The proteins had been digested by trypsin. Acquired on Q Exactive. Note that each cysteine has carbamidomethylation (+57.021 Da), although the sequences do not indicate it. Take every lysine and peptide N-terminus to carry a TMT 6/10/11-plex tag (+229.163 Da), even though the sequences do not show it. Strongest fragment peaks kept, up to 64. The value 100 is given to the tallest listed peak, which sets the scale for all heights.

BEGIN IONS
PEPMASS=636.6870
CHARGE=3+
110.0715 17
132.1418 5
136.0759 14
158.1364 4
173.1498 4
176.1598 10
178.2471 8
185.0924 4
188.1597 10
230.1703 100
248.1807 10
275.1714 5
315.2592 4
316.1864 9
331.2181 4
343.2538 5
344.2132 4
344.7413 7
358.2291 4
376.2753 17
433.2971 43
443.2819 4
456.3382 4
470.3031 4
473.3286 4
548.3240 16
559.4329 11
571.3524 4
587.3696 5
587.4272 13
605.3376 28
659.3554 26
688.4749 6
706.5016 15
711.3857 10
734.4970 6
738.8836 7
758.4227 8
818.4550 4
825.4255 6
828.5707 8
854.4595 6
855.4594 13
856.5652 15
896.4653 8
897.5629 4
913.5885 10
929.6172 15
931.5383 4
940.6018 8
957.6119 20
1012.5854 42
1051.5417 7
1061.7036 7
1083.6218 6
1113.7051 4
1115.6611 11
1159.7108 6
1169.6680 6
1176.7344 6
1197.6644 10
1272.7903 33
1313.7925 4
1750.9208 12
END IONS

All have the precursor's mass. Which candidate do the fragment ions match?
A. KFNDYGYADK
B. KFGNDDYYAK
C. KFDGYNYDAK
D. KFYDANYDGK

KFYDANYDGK, option D.

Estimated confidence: 99%
Matched peaks: 136.0759 -> immonium Y | 230.1703 -> cleaved tag | 376.2753 -> y1 | 433.2971 -> y2 | 548.3240 -> y3 | 559.4329 -> a1 | 587.4272 -> b1 | 706.5016 -> a2 | 711.3857 -> y4 | 734.4970 -> b2 | 825.4255 -> y5 | 896.4653 -> y6 | 897.5629 -> b3 | 1012.5854 -> b4 | 1083.6218 -> b5 | 1169.6680 -> a6 | 1197.6644 -> b6